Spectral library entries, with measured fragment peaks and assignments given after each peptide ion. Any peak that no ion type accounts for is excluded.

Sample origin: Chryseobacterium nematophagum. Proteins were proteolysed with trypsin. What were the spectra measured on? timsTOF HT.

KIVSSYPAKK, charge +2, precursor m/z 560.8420
275.213 6 y2
297.193 6 PAK internal
443.298 43 y4
606.368 8 y5
678.383 16 b6
693.395 21 y6
780.424 52 y7
879.493 100 y8
992.575 48 y9
Probability: 99%

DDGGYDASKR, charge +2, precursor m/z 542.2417
288.080 6 b3
327.095 5 b4-H2O
345.104 9 b4
370.187 5 y6(2+)
390.243 16 y3
393.143 7 DGGY internal
461.285 40 y4
533.235 19 p-H2O(2+)
558.303 11 y5-H2O
576.310 100 y5
721.360 7 y6-H2O
739.373 77 y6
796.396 62 y7
835.410 8 y8-H2O
853.418 48 y8
968.443 40 y9
1083.471 90 p
Probability: 99%